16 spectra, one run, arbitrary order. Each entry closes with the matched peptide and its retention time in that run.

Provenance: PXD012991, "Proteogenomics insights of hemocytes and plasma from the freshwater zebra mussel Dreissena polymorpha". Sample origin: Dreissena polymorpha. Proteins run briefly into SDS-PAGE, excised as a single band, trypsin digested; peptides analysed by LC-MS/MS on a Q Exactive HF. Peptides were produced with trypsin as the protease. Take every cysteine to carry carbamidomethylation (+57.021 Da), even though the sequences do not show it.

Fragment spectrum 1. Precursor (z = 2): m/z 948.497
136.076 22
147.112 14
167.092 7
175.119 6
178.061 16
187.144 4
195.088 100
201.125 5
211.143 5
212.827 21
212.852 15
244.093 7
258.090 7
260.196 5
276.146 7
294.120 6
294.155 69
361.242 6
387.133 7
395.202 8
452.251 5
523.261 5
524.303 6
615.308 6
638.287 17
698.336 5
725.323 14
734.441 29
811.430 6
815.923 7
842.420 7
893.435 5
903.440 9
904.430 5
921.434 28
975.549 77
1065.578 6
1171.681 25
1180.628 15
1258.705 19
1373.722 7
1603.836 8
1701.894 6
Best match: GHVTQDSPVPGSPLYTIK, secure
Annotation:
147.112,y(1) +K
260.196,y(2) +I
361.242,y(3) +T
524.303,y(4) +Y
734.441,y(6) +PL
975.549,y(9) +PGS
1171.681,y(11) +PV
1258.705,y(12) +S
1373.722,y(13) +D
1701.894,y(16) +VTQ
195.088,b(2) +GH
294.155,b(3) +V
395.202,b(4) +T
523.261,b(5) +Q
638.287,b(6) +D
725.323,b(7) +S
921.434,b(9) +PV
276.146,b(3)-H2O
903.440,b(9)-H2O
904.430,b(9)-NH3
167.092,a(2)
211.143,internal PL
244.093,internal QD
452.251,internal PGSPL
615.308,internal PGSPLY
136.076,imm Y
Eluted at 50.1 min

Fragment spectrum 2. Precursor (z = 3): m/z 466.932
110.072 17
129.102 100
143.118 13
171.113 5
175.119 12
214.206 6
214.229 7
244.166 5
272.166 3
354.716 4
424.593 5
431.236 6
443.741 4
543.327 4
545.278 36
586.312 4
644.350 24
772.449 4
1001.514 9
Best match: VKAVDNKVNAANR, secure
Annotation:
175.119,y(1) +R
431.236,y(4) +AAN
545.278,y(5) +N
644.350,y(6) +V
772.449,y(7) +K
443.741,y(8)++ +N
1001.514,y(9) +D
586.312,y(11)++ +AV
Eluted at 12.2 min

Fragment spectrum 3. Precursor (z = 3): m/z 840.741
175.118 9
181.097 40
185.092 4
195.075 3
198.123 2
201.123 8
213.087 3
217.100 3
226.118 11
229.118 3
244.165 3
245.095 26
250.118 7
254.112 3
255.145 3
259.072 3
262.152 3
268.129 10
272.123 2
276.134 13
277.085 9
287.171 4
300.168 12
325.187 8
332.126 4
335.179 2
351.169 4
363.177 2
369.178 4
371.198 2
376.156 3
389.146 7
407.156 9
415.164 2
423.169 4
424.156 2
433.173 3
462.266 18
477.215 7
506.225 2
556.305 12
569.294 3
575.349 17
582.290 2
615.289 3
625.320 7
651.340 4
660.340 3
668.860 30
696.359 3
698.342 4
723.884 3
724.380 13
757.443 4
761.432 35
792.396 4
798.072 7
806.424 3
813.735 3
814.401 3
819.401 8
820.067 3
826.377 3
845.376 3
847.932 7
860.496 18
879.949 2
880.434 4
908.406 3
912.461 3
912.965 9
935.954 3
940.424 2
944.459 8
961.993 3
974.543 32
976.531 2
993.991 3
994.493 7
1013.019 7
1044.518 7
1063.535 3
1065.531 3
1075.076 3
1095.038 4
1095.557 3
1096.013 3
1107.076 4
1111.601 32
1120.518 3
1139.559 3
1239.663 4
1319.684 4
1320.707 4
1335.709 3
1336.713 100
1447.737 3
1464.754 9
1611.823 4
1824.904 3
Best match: M[+15.9949]PSTTVEM[+15.9949]FQPQHNVWLSLSR, secure
Annotation:
175.118,y(1) +R
262.152,y(2) +S
462.266,y(4) +SL
575.349,y(5) +L
761.432,y(6) +W
860.496,y(7) +V
974.543,y(8) +N
1111.601,y(9) +H
556.305,y(9)++
1239.663,y(10) +Q
1336.713,y(11) +P
668.860,y(11)++
1464.754,y(12) +Q
1611.823,y(13) +F
806.424,y(13)++
879.949,y(14)++ +M[+15.9949]
944.459,y(15)++ +E
993.991,y(16)++ +V
1044.518,y(17)++ +T
1095.038,y(18)++ +T
245.095,b(2) +M[+15.9949]P
332.126,b(3) +S
433.173,b(4) +T
1319.684,y(11)-NH3
660.340,y(11)-NH3++
1447.737,y(12)-NH3
723.884,y(12)-H2O++
724.380,y(12)-NH3++
912.461,y(15)-CH4SO++
935.954,y(15)-NH3++
961.993,y(16)-CH4SO++
181.097,b(2)-CH4SO
268.129,b(3)-CH4SO
369.178,b(4)-CH4SO
415.164,b(4)-H2O
569.294,b(6)-CH4SO
615.289,b(6)-H2O
217.100,a(2)
819.401,parent-CH4SO+++
185.092,internal PS
198.123,internal QP-CO
201.123,internal TV
226.118,internal QP
229.118,internal VE
259.072,internal EM[+15.9949]-H2O
276.134,internal FQ
277.085,internal EM[+15.9949]
300.168,internal WL
363.177,internal PQH
423.169,internal M[+15.9949]FQ
424.156,internal EM[+15.9949]F
994.493,y(16)++ 13C
Eluted at 67.9 min

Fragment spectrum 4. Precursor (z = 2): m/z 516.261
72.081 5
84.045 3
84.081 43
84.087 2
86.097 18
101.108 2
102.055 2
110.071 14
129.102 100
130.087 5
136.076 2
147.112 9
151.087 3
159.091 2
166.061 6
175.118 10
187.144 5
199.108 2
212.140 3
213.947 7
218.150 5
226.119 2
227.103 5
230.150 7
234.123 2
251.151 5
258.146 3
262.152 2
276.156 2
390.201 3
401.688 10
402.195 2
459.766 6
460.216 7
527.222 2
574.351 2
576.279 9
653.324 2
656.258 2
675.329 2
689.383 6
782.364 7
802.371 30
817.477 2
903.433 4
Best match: KTPEWNEK, secure
Annotation:
147.112,y(1) +K
276.156,y(2) +E
390.201,y(3) +N
576.279,y(4) +W
802.371,y(6) +PE
401.688,y(6)++
903.433,y(7) +T
230.150,b(2) +KT
129.102,y(1)-H2O
130.087,y(1)-NH3
258.146,y(2)-H2O
212.140,b(2)-H2O
101.108,a(1)
527.222,internal PEWN
84.045,imm E-H2O
84.081,imm K-NH3
102.055,imm E
159.091,imm W
Eluted at 18.2 min

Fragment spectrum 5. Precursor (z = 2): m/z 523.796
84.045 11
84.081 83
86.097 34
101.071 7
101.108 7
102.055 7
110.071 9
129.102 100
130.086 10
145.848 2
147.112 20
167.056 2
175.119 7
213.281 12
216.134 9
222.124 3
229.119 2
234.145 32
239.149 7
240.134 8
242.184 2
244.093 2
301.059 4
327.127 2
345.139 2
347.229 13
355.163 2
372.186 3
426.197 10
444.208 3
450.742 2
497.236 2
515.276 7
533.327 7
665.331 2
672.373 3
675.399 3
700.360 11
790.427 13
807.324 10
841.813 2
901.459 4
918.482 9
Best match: KQDAASVISK, secure
Annotation:
147.112,y(1) +K
234.145,y(2) +S
347.229,y(3) +I
533.327,y(5) +SV
675.399,y(7) +AA
790.427,y(8) +D
918.482,y(9) +Q
372.186,b(3) +KQD
700.360,b(7)
450.742,b(9)++ +IS
129.102,y(1)-H2O
130.086,y(1)-NH3
216.134,y(2)-H2O
901.459,y(9)-NH3
239.149,b(2)-H2O
240.134,b(2)-NH3
355.163,b(3)-NH3
426.197,b(4)-NH3
497.236,b(5)-NH3
101.108,a(1)
515.276,parent-NH3++
244.093,internal QD
345.139,internal DAAS
84.045,imm Q-NH3
84.081,imm K-NH3
86.097,imm L/I
101.071,imm Q
Eluted at 17.2 min

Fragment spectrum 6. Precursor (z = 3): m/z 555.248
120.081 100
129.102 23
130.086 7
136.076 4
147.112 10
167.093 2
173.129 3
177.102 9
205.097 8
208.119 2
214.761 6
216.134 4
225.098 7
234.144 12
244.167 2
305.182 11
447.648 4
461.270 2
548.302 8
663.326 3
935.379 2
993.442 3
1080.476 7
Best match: FGNAGHSTNDDSGVASK, secure
Annotation:
147.112,y(1) +K
234.144,y(2) +S
305.182,y(3) +A
461.270,y(5) +GV
548.302,y(6) +S
663.326,y(7) +D
993.442,y(10) +TND
1080.476,y(11) +S
205.097,b(2) +FG
129.102,y(1)-H2O
130.086,y(1)-NH3
216.134,y(2)-H2O
177.102,a(2)
225.098,internal HS
120.081,imm F
Eluted at 16.6 min

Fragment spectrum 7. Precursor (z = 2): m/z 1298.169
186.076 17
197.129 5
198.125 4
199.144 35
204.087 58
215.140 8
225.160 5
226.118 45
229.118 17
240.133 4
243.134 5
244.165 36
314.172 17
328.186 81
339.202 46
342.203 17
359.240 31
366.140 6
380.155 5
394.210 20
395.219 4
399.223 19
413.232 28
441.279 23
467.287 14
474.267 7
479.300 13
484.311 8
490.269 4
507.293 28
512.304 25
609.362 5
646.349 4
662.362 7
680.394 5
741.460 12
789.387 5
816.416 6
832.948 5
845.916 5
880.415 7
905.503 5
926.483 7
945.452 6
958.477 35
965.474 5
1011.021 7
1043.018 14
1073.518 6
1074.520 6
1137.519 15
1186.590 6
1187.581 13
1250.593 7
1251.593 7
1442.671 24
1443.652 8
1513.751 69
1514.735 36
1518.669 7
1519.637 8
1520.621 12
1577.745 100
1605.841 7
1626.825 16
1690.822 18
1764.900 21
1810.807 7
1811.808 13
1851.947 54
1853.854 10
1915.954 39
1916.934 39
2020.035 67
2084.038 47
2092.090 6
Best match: VVEIAPAPQLPTEIQESM[+15.9949]TADAIR, secure
Annotation:
359.240,y(3) +AIR
474.267,y(4) +D
646.349,y(6) +TA
880.415,y(8) +SM[+15.9949]
1137.519,y(10) +QE
1250.593,y(11) +I
1577.745,y(14) +PTE
789.387,y(14)++
1690.822,y(15) +L
845.916,y(15)++
1915.954,y(17) +PQ
958.477,y(17)++
2084.038,y(19) +PA
199.144,b(2) +VV
328.186,b(3) +E
441.279,b(4) +I
512.304,b(5) +A
609.362,b(6) +P
680.394,b(7) +A
905.503,b(9) +PQ
816.416,y(8)-CH4SO
1073.518,y(10)-CH4SO
1513.751,y(14)-CH4SO
1626.825,y(15)-CH4SO
1851.947,y(17)-CH4SO
2020.035,y(19)-CH4SO
484.311,a(5)
240.133,internal APA
314.172,internal EIA
339.202,internal PQL
342.203,internal VEI
394.210,internal PAPQ
507.293,internal PAPQL
1074.520,y(10)-CH4SO 13C
1251.593,y(11) 13C
Eluted at 74.5 min

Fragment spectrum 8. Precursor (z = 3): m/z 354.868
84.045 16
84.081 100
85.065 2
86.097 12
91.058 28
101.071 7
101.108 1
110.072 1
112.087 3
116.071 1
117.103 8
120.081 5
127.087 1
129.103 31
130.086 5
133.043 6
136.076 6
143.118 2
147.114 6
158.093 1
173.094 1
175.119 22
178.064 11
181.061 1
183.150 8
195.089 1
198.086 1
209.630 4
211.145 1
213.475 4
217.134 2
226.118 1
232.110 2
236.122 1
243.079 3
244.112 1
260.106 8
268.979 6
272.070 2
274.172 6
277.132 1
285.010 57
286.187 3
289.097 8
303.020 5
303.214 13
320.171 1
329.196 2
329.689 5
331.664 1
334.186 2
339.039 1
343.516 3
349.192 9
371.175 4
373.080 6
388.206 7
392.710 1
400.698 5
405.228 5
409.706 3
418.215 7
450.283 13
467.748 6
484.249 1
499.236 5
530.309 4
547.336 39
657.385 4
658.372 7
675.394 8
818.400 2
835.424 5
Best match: KVCQPFKR, secure
Annotation:
175.119,y(1) +R
303.214,y(2) +K
450.283,y(3) +F
547.336,y(4) +P
274.172,y(4)++
675.394,y(5) +Q
835.424,y(6) +C
418.215,y(6)++
467.748,y(7)++ +V
388.206,b(3) +KVC
158.093,y(1)-NH3
286.187,y(2)-NH3
217.134,y(3)-NH3++
530.309,y(4)-NH3
658.372,y(5)-NH3
329.689,y(5)-NH3++
818.400,y(6)-NH3
409.706,y(6)-NH3++
211.145,b(2)-NH3
371.175,b(3)-NH3
499.236,b(4)-NH3
101.108,a(1)
349.192,parent-NH3+++
84.045,imm Q-NH3
84.081,imm K-NH3
101.071,imm Q
112.087,imm R-NH3
120.081,imm F
133.043,imm C(cam)
Eluted at 14.2 min

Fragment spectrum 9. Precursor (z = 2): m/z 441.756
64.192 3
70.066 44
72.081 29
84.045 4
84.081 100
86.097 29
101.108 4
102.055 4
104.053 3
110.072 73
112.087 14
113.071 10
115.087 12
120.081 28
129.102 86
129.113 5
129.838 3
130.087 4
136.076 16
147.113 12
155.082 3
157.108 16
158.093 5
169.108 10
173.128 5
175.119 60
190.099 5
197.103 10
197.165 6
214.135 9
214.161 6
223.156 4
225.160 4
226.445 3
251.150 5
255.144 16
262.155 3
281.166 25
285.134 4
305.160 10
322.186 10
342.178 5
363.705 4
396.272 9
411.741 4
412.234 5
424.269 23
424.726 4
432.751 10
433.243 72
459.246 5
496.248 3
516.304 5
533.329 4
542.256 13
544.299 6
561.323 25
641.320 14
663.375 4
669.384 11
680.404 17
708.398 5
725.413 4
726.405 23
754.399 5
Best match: RGPLHFR, secure
Annotation:
175.119,y(1) +R
322.186,y(2) +F
459.246,y(3) +H
669.384,y(5) +PL
726.405,y(6) +G
363.705,y(6)++
424.269,b(4)
561.323,b(5) +H
281.166,b(5)++
708.398,b(6) +F
157.108,y(1)-H2O
158.093,y(1)-NH3
305.160,y(2)-NH3
197.103,b(2)-NH3
544.299,b(5)-NH3
129.113,a(1)
396.272,a(4)
533.329,a(5)
432.751,parent-H2O++
433.243,parent-NH3++
155.082,internal GP
223.156,internal LH-CO
251.150,internal LH
285.134,internal HF
70.066,imm P
86.097,imm L/I
110.072,imm H
112.087,imm R-NH3
120.081,imm F
Eluted at 18.8 min

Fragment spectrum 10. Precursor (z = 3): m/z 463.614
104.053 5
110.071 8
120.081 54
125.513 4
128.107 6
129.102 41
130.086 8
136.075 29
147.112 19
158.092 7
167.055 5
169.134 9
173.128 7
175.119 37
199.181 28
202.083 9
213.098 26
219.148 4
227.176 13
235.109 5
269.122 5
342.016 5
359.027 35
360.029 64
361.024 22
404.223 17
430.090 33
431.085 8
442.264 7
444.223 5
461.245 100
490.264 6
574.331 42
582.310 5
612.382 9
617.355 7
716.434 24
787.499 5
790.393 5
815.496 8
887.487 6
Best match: LLFKDVVIGGTAR, secure
Annotation:
175.119,y(1) +R
404.223,y(4) +GTA
461.245,y(5) +G
574.331,y(6) +I
887.487,y(9) +DVV
227.176,b(2) +LL
617.355,b(5) +FKD
716.434,b(6) +V
815.496,b(7) +V
158.092,y(1)-NH3
444.223,y(5)-NH3
199.181,a(2)
442.264,internal KDVV
490.264,internal FKDV
120.081,imm F
Eluted at 59.4 min

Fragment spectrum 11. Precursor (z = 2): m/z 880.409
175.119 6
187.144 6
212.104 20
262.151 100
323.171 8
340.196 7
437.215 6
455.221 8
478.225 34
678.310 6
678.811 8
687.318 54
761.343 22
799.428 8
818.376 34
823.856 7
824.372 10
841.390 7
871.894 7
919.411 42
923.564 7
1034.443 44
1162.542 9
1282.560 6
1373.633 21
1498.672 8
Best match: LTGDPNKDTGPADTDSR, secure
Annotation:
175.119,y(1) +R
262.151,y(2) +S
478.225,y(4) +TD
761.343,y(7) +PAD
818.376,y(8) +G
919.411,y(9) +T
1034.443,y(10) +D
1162.542,y(11) +K
1373.633,y(13) +PN
687.318,y(13)++
823.856,y(16)++ +TGD
841.390,b(8)
1498.672,b(15)
678.310,y(13)-H2O++
678.811,y(13)-NH3++
824.372,b(8)-NH3
187.144,a(2)
871.894,parent-NH3++
212.104,internal PN
340.196,internal PNK
455.221,internal DPNK
Eluted at 20.1 min

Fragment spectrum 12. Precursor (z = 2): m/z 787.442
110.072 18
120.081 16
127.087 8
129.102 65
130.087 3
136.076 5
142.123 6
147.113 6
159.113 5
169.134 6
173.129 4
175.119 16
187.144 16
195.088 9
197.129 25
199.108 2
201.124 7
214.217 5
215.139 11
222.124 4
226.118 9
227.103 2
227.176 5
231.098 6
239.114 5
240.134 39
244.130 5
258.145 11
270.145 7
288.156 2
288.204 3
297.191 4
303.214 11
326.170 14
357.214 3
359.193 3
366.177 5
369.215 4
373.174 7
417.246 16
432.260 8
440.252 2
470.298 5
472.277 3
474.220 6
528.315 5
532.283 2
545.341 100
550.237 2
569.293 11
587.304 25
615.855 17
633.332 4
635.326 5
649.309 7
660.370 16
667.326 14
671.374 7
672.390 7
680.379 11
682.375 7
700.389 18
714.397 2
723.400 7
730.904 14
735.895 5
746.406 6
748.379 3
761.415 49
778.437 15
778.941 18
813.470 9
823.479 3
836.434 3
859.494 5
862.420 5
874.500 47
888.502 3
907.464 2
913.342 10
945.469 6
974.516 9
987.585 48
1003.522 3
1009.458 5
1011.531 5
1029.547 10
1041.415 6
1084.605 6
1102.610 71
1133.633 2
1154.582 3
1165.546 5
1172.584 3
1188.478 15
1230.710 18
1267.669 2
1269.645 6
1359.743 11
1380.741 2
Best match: LTEKDLLTDIREK, secure
Annotation:
147.113,y(1) +K
432.260,y(3) +RE
545.341,y(4) +I
660.370,y(5) +D
761.415,y(6) +T
874.500,y(7) +L
987.585,y(8) +L
1102.610,y(9) +D
1230.710,y(10) +K
615.855,y(10)++
1359.743,y(11) +E
680.379,y(11)++
730.904,y(12)++ +T
215.139,b(2) +LT
472.277,b(4) +EK
587.304,b(5) +D
700.389,b(6) +L
813.470,b(7) +L
1029.547,b(9) +TD
714.397,b(12)++ +IRE
129.102,y(1)-H2O
130.087,y(1)-NH3
258.145,y(2)-H2O
528.315,y(4)-NH3
1084.605,y(9)-H2O
671.374,y(11)-H2O++
197.129,b(2)-H2O
326.170,b(3)-H2O
569.293,b(5)-H2O
682.375,b(6)-H2O
1011.531,b(9)-H2O
187.144,a(2)
672.390,a(6)
778.437,parent-H2O++
227.176,internal LL
231.098,internal TE
244.130,internal KD
357.214,internal KDL
359.193,internal TEK
373.174,internal EKD
470.298,internal KDLL
474.220,internal TEKD
778.941,parent-H2O++ 13C
Likely also present: HGLLESDIHVLGER/2 at m/z 787.92, with y(1) 175.119, b(2) 195.088, y(7) 823.479, y(10) 1154.582, y(11) 1267.669, y(12) 1380.741
Eluted at 51.3 min

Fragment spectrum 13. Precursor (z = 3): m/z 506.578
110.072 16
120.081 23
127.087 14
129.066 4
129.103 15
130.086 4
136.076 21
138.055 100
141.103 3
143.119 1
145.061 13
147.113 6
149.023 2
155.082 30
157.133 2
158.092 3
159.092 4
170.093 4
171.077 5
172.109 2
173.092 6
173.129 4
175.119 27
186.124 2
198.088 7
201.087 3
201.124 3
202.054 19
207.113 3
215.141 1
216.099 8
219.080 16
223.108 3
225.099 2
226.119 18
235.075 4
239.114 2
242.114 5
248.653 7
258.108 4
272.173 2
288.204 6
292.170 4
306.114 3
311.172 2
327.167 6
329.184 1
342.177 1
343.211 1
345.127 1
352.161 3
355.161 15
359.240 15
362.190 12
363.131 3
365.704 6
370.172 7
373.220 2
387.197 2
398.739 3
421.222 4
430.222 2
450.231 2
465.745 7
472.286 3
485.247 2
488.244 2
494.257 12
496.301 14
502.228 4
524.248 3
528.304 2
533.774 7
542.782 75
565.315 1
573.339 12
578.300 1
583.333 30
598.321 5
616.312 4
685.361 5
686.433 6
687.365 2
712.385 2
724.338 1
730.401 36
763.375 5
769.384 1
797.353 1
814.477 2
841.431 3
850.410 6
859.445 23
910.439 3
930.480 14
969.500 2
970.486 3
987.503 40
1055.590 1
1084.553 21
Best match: AM[+15.9949]SGAPGAEFSHALR, secure
Annotation:
175.119,y(1) +R
288.204,y(2) +L
359.240,y(3) +A
496.301,y(4) +H
248.653,y(4)++
583.333,y(5) +S
292.170,y(5)++
730.401,y(6) +F
365.704,y(6)++
859.445,y(7) +E
430.222,y(7)++
930.480,y(8) +A
465.745,y(8)++
987.503,y(9) +G
494.257,y(9)++
1084.553,y(10) +P
542.782,y(10)++
578.300,y(11)++ +A
219.080,b(2) +AM[+15.9949]
306.114,b(3) +S
363.131,b(4) +G
158.092,y(1)-NH3
565.315,y(5)-H2O
712.385,y(6)-H2O
841.431,y(7)-H2O
421.222,y(7)-H2O++
969.500,y(9)-H2O
970.486,y(9)-NH3
485.247,y(9)-H2O++
533.774,y(10)-H2O++
155.082,b(2)-CH4SO
242.114,b(3)-CH4SO
345.127,b(4)-H2O
370.172,b(5)-CH4SO
524.248,b(7)-CH4SO
129.066,internal GA
145.061,internal SG
173.092,internal AE-CO
198.088,internal SGA-H2O
201.087,internal AE
216.099,internal SGA
225.099,internal SH
226.119,internal GAP
235.075,internal M[+15.9949]S
258.108,internal GAE
355.161,internal PGAE
502.228,internal PGAEF
110.072,imm H
120.081,imm F
Eluted at 37.8 min

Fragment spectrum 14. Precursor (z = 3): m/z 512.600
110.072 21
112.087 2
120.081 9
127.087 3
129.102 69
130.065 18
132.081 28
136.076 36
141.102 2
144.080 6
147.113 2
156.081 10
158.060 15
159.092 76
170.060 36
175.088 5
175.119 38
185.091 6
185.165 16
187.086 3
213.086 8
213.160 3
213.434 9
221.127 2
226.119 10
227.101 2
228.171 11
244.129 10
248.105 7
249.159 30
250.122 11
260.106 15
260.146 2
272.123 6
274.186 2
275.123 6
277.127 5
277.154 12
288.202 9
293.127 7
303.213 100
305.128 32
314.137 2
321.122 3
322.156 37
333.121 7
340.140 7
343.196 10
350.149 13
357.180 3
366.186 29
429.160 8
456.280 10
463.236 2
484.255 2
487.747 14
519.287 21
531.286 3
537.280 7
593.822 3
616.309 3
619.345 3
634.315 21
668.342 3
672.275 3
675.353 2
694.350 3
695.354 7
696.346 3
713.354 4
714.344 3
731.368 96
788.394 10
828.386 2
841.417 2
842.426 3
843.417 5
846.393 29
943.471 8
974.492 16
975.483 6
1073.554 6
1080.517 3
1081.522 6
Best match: WYIVKDPDTDKR, secure
Annotation:
175.119,y(1) +R
303.213,y(2) +K
519.287,y(4) +TD
260.146,y(4)++
634.315,y(5) +D
731.368,y(6) +P
366.186,y(6)++
846.393,y(7) +D
974.492,y(8) +K
487.747,y(8)++
1073.554,y(9) +V
537.280,y(9)++
593.822,y(10)++ +I
675.353,y(11)++ +Y
350.149,b(2) +WY
463.236,b(3) +I
616.309,y(5)-H2O
713.354,y(6)-H2O
714.344,y(6)-NH3
357.180,y(6)-H2O++
828.386,y(7)-H2O
788.394,b(6)-NH3
322.156,a(2)
185.091,internal DP-CO
185.165,internal IV-CO
213.086,internal DP
213.160,internal IV
228.171,internal VK
244.129,internal KD
249.159,internal YI-CO
277.154,internal YI
343.196,internal VKD
429.160,internal DPDT
456.280,internal IVKD
112.087,imm R-NH3
136.076,imm Y
159.092,imm W
Eluted at 37.3 min

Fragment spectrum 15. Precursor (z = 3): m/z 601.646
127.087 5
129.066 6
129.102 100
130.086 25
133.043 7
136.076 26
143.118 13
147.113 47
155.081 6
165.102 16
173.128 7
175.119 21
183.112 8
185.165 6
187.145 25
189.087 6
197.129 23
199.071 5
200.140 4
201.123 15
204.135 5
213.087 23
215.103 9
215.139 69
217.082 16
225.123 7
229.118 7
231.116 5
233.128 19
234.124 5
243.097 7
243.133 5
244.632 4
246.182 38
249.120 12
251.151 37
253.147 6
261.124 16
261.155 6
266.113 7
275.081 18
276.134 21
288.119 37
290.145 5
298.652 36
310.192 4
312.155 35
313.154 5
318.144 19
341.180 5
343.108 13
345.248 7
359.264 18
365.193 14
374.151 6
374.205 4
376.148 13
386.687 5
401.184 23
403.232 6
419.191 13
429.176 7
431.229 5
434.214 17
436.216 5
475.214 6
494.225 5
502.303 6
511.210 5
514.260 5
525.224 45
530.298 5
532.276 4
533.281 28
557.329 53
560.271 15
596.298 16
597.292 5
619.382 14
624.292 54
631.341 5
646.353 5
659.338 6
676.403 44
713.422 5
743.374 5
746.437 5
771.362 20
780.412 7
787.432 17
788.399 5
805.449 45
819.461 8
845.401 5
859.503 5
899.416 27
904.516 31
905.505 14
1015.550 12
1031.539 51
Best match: LHNCVFQVEGPYIVK, secure
Annotation:
147.113,y(1) +K
246.182,y(2) +V
359.264,y(3) +I
619.382,y(5) +PY
310.192,y(5)++
676.403,y(6) +G
805.449,y(7) +E
403.232,y(7)++
904.516,y(8) +V
251.151,b(2) +LH
365.193,b(3) +N
525.224,b(4) +C
624.292,b(5) +V
771.362,b(6) +F
899.416,b(7) +Q
129.102,y(1)-H2O
130.086,y(1)-NH3
787.432,y(7)-H2O
1015.550,y(9)-NH3
631.341,y(11)-NH3++
596.298,a(5)
318.144,internal GPY
374.151,internal NCV
374.205,internal PYI
431.229,internal GPYI
511.210,internal HNCV
133.043,imm C(cam)
136.076,imm Y
Eluted at 59.4 min

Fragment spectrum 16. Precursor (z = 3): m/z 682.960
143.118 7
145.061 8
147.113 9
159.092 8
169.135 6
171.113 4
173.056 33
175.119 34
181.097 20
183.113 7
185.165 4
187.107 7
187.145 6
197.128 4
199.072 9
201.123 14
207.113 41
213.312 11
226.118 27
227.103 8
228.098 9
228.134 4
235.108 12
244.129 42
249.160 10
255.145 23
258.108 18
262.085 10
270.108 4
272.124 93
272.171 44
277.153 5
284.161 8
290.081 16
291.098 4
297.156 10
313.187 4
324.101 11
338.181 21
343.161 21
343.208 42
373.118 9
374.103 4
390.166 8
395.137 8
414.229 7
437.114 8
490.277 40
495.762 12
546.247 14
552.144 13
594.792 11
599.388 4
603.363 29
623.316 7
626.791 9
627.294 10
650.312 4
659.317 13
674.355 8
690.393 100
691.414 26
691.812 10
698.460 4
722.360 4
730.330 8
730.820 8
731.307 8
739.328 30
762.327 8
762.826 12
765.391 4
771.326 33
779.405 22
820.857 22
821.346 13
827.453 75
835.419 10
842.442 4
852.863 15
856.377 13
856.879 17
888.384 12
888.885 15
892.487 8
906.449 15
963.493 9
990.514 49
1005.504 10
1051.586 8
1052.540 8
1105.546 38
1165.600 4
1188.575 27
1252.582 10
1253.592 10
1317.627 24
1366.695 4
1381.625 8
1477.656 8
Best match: DGVAYCEM[+15.9949]DYHSLFAPR, secure
Annotation:
175.119,y(1) +R
272.171,y(2) +P
343.208,y(3) +A
490.277,y(4) +F
603.363,y(5) +L
690.393,y(6) +S
827.453,y(7) +H
414.229,y(7)++
990.514,y(8) +Y
495.762,y(8)++
1105.546,y(9) +D
1252.582,y(10) +M[+15.9949]
626.791,y(10)++
1381.625,y(11) +E
771.326,y(12)++ +C
852.863,y(13)++ +Y
888.384,y(14)++ +A
173.056,b(2) +DG
272.124,b(3) +V
343.161,b(4) +A
255.145,y(2)-NH3
1188.575,y(10)-CH4SO
594.792,y(10)-CH4SO++
1317.627,y(11)-CH4SO
1477.656,y(12)-CH4SO
739.328,y(12)-CH4SO++
762.327,y(12)-H2O++
762.826,y(12)-NH3++
820.857,y(13)-CH4SO++
856.377,y(14)-CH4SO++
145.061,a(2)
244.129,a(3)
143.118,internal VA-CO
171.113,internal VA
183.113,internal SL-H2O
201.123,internal SL
207.113,internal AY-CO
228.134,internal GVA
235.108,internal AY
262.085,internal CE-CO
290.081,internal CE
324.101,internal YC
395.137,internal AYC
437.114,internal CEM[+15.9949]
552.144,internal CEM[+15.9949]D
627.294,y(10)++ 13C
856.879,y(14)-CH4SO++ 13C
888.885,y(14)++ 13C
1253.592,y(10) 13C
Likely also present: QALCIGVAVDYR/2 at m/z 682.85, with b(3) 313.187, y(2) 338.181, y(5) 623.316, y(7) 779.405, y(8) 892.487, y(10) 1165.600
Eluted at 63.4 min